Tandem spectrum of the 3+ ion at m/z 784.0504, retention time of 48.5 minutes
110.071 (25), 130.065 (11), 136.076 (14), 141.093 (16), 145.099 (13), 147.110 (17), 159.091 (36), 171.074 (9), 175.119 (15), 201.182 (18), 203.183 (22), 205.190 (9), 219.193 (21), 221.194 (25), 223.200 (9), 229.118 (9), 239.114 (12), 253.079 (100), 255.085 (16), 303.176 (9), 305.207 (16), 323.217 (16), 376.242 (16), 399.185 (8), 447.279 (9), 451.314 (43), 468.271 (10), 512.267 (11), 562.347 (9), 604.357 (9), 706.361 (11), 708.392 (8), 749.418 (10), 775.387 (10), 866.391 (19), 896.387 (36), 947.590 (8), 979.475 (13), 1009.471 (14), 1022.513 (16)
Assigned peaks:
175.12  y1
749.42  y7
1022.51  y10
896.39  b5
1009.47  b6
Peptide candidates:
1. [iTRAQ8plex]-NC[Carbamidomethyl]MADLFTAGSETTASTIR (90%)
Elemental formula: C90[13C]7H160N27[15N]O35S2
Precursor error: +2.0 ppm
Intensity explained: 13%
Protein match: Cytochrome P450 2L1 (C7M84_006579, A0A423TEL4)
Residues: 288-306
Order not fixed by the main ion series: N1-D5, F7-A9, G10-E12, T13-I18

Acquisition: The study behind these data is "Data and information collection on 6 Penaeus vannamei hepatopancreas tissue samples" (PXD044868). Species sampled: Penaeus vannamei. Experimental condition: material: hepatopancreas; treatment: white spot syndrome virus infection; time: 12 h post infection. Digest: trypsin. Instrument used: Q Exactive HF.